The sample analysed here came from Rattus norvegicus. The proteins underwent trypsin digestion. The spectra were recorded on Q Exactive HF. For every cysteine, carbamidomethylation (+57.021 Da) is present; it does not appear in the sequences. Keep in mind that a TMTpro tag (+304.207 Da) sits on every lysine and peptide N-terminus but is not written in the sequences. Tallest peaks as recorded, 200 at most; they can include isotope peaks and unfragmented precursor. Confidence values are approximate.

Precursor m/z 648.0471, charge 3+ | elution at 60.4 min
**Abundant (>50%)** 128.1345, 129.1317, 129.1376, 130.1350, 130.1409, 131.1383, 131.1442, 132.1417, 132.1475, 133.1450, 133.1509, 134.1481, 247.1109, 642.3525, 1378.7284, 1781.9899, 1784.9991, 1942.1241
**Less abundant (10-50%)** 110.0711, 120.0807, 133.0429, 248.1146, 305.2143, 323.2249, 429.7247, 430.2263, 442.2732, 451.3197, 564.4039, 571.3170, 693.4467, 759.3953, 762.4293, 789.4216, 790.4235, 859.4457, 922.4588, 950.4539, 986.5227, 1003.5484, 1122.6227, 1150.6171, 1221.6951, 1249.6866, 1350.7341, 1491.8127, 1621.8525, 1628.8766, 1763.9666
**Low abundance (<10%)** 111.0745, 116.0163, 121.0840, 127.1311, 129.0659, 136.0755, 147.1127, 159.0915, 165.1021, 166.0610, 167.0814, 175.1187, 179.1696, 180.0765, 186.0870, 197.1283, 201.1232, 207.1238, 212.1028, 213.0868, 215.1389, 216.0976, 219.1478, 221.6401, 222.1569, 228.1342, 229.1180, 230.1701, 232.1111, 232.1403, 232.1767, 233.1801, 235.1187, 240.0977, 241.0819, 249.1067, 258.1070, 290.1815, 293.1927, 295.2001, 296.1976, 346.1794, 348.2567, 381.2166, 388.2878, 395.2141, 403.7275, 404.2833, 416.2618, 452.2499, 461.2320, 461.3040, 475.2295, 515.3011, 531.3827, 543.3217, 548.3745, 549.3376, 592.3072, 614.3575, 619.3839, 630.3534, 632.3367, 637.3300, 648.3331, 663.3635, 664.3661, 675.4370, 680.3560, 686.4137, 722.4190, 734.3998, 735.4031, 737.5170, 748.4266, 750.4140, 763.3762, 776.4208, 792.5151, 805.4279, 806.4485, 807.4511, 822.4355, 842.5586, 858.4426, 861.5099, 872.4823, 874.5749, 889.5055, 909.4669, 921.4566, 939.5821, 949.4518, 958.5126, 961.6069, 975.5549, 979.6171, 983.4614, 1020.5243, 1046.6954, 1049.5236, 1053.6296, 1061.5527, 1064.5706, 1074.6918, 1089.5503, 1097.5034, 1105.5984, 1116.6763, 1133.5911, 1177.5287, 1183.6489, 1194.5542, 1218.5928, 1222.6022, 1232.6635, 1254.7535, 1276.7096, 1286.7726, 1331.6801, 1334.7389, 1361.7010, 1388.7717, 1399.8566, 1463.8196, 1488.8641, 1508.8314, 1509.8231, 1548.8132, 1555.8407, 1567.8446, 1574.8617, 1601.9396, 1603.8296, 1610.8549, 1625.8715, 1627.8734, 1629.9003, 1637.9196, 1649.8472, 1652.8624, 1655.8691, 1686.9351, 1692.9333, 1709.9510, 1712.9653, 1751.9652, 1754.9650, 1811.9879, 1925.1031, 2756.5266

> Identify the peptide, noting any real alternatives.
GREEINFVEIK (prob. 99%)

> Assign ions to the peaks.
120.08,imm. F
121.08,imm. F iso1
127.13,reporter ion
128.13,reporter ion
129.13,reporter ion
129.14,reporter ion
130.14,reporter ion
130.14,reporter ion
131.14,reporter ion
131.14,reporter ion
132.14,reporter ion
132.15,reporter ion
133.15,reporter ion
133.15,reporter ion
134.15,reporter ion
305.21,intact tag
451.32,y1
564.40,y2
619.38,a3
630.35,b3-NH3
675.44,y3-H2O
693.45,y3
748.43,a4
759.40,b4-NH3
776.42,b4
792.52,y4
861.51,a5
872.48,b5-NH3
889.51,b5
939.58,y5
975.55,a6
986.52,b6-NH3
1003.55,b6
1053.63,y6
1122.62,a7
1133.59,b7-NH3
1150.62,b7
1221.70,a8
1232.66,b8-NH3
1249.69,b8
1350.73,a9
1361.70,b9-NH3
1378.73,b9
1463.82,a10
1491.81,b10
1942.12,precursor

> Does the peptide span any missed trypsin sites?
The count is 1, after R2.

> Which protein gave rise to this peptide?
Papillary renal cell carcinoma (Translocation-associated) (Predicted) (Prcc, A0A9K3Y8G4), residues 402 to 412.

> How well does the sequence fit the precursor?
The deviation from the calculated m/z of 648.0466 is +0.7 ppm.

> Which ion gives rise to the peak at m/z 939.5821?
That peak, m/z 939.5821, is y5: the last 5 residues (FVEIK), charge 1+.